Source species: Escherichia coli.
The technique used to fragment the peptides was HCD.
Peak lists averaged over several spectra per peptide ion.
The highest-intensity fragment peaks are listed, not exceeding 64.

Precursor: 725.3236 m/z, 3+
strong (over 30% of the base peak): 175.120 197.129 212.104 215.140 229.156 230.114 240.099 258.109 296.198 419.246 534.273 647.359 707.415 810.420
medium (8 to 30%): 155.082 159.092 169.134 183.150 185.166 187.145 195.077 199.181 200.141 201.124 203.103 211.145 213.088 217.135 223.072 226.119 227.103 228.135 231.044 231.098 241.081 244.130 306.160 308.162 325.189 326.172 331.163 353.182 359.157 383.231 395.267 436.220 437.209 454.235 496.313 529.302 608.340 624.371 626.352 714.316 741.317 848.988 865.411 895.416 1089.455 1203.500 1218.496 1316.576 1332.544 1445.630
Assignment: EQLTEQLNC(+305.07)YLDLMR (confidence 99%)
Mods: glutathionylation on C9; Calculated monoisotopic mass: 2172.9490 Da; Matched intensity: 56%; Bonds covered: 10 of 14; Protein match: Glycerol-3-phosphate acyltransferase (plsB, P0A7A7); Species: Escherichia coli; Residues the ladder does not order: E1-Q2, L3-Q6
Matched peaks: 240.099 [b(2)-H2O], 534.273 [y(4)], 647.359 [y(5)], 810.420 [y(6)], 419.246 [y(3)], 258.109 [b(2)], 175.120 [y(1)], 197.129 [internal-LT-H2O], 215.140 [internal-LT], 230.114 [a(2)], 1332.544 [y(8)], 353.182 [b(3)-H2O], 454.235 [b(4)-H2O], 306.160 [y(2)], 213.088 [internal-TE-H2O], 359.157 [internal-TEQ], 231.098 [internal-TE], 187.145 [internal-LT-CO], 1445.630 [y(9)], 241.081 [b(2)-NH3], 228.135 [internal-LN], 714.316 [y(9)-H2O²⁺], 203.103 [internal-TE-CO], 1218.496 [y(7)], 200.141 [internal-LN-CO]